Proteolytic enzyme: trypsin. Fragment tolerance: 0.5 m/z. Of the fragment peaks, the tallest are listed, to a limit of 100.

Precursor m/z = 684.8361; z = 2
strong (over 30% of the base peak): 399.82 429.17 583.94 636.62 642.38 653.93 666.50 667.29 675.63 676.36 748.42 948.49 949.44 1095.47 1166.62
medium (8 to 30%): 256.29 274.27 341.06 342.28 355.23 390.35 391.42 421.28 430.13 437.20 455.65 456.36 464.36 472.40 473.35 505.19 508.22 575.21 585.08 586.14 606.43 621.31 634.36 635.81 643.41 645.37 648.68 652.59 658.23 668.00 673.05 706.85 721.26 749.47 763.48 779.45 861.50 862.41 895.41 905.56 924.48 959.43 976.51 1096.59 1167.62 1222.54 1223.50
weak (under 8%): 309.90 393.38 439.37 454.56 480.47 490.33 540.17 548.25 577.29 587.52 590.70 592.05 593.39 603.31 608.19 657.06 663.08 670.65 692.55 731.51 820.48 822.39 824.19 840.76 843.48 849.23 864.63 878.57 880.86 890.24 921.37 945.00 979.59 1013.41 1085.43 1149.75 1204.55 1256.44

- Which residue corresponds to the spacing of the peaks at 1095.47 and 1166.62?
  The separation is 71.15, consistent with alanine (A) at residue mass 71.04.

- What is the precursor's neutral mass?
  It is 1367.658 Da, since (m/z − 1.00728) × 2 gives that value.

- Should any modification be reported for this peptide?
  Negative.

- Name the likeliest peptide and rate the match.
  TTAFSINEDSGVK - 0.99

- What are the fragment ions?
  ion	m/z
y(4)	390.35
y(5)	505.19
y(6)	634.36
y(7)	748.42
y(8)	861.50
y(9)	948.49
y(10)	1095.47
y(11)	1166.62
y(11)²⁺	583.94
b(3)	274.27
b(4)	421.28
b(5)	508.22
b(6)	621.31
b(9)	979.59
b(12)	1222.54
y(8)-H2O	843.48
b(5)-H2O	490.33
b(6)-H2O	603.31
b(12)-H2O	1204.55
a(4)	393.38
a(6)	593.39
parent-H2O²⁺	675.63
y(7)+i	749.47
y(8)+i	862.41
y(9)+i	949.44
y(10)+i	1096.59
y(11)+i	1167.62

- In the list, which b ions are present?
  b3, b4, b5, b6, b9 and b12.

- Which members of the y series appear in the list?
  y4, y5, y6, y7, y8, y9, y10 and y11.

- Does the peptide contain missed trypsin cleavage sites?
  None were missed.